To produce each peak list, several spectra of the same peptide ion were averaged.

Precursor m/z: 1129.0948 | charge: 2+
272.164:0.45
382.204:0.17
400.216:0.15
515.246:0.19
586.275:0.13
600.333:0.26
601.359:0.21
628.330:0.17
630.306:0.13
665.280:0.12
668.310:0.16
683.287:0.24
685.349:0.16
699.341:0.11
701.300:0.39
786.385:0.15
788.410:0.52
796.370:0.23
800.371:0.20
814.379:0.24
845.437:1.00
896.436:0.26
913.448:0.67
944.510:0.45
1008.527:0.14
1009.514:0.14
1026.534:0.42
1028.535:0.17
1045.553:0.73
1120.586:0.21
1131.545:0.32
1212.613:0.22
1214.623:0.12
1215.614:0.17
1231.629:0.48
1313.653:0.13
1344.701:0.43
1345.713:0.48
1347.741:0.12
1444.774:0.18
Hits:
1. GQTLDADLVLWTVGSTSQIPR (99%)
Modifications: none
Explained intensity: 83%
Bonds covered: 13 of 20
Residues whose order the peaks leave open: G1-L4, S15-T16, S17-I19, P20-R21
Marked peaks:
y8 845.437
y10 1045.553
b9 913.448
y7 788.410
y11 1231.629
y12 isotope 1345.713
y2 272.164
y9 944.510
y12 1344.701
b10 1026.534
b7 701.300
y5 600.333
b9-NH3 896.436
b7-H2O 683.287
b8 814.379
b8-H2O 796.370
b11 1212.613
p-NH3++ 1120.586
b5 515.246
b4-H2O 382.204
y11-NH3 isotope 1215.614
y10-NH3 1028.535
b4 400.216
a8 786.385
b10-NH3 1009.514
b10-H2O 1008.527
b12 1313.653
b6 586.275
y11-NH3 1214.623

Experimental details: This one is from Zea mays. For these spectra the fragmentation method was CID.